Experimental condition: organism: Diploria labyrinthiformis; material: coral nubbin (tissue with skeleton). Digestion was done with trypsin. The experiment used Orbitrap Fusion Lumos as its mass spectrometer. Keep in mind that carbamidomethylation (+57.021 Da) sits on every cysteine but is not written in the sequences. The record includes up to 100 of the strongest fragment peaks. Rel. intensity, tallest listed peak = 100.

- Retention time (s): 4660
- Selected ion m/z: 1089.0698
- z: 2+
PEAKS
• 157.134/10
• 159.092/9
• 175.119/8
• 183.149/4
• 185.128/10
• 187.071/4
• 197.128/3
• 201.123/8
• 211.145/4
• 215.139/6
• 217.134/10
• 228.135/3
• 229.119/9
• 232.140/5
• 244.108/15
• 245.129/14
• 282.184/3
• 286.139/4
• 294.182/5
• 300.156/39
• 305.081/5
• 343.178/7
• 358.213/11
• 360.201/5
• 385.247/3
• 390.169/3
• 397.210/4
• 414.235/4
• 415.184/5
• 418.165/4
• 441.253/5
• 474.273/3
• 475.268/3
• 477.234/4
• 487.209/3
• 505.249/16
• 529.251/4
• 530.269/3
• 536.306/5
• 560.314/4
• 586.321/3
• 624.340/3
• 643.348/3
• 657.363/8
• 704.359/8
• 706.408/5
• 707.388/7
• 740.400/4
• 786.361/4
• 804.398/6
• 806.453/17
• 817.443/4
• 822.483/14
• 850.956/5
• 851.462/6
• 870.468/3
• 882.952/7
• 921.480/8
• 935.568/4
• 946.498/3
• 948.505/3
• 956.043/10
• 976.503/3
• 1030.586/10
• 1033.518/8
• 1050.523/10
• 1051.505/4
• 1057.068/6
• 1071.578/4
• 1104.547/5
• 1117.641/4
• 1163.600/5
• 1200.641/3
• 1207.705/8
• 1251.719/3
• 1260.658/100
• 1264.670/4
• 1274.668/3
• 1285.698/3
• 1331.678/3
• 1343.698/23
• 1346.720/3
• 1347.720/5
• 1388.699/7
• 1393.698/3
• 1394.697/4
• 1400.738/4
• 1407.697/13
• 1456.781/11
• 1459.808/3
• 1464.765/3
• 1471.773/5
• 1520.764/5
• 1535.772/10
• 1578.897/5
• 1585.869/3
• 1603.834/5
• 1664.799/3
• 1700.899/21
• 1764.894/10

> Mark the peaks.
175.119: y1, 232.140: y2, 360.201: y3, 560.314: y5, 707.388: y6, 806.453: y7, 921.480: y8, 1050.523: y9, 1163.600: y10, 1260.658: y11, 1407.697: y12, 704.359: y12^2+, 1520.764: y13, 1764.894: y15, 882.952: y15^2+, 185.128: b2, 300.156: b3, 657.363: b6, 343.178: y3-17, 1343.698: y12-64, 1456.781: y13-64, 1700.899: y15-64, 850.956: y15-64^2+, 157.134: a2, 1057.068: p-64^2+, 358.213: int LPF, 505.249: int PFLM(+15.99), 851.462: y15-64^2+ iso1

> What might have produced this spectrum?
1. AIDLPFLM(+15.99)PIEDVFSIQGR [firm, 99%]